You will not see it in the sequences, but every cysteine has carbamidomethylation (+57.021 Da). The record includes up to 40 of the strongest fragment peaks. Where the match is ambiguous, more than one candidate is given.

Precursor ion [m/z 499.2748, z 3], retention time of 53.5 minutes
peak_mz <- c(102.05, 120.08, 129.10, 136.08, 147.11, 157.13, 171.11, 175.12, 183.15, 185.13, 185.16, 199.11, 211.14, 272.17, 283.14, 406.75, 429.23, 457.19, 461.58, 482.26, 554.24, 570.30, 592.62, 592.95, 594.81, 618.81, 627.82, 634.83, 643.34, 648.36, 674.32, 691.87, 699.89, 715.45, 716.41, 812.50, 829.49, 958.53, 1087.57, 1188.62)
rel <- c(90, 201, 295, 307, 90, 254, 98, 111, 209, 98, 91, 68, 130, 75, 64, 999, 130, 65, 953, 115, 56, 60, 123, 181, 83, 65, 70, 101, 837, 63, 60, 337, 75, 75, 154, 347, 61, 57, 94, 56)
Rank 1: IPPTEEIADRINK
ID confidence: confident
Modified residues: none; Monoisotopic mass: 1494.8042 Da; Intensity explained: 51%; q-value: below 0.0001; Measured neutral mass: 1494.803 Da; Order taken from the database: A8-N12
Peaks accounted for: 461.58 y12+++, 643.34 y11++, 691.87 y12++, 129.10 y1-H2O, 183.15 a2, 716.41 y6, 429.23 y11+++, 211.14 b2, 634.83 y11-NH3++, 1087.57 y9, 102.05 E immonium, 147.11 y1, 594.81 y10++, 457.19 internal PTEE, 829.49 y7, 958.53 y8, 1188.62 y10

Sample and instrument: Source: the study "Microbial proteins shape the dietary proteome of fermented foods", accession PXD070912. The digest was prepared with trypsin. Instrument: Orbitrap Exploris 480, HCD.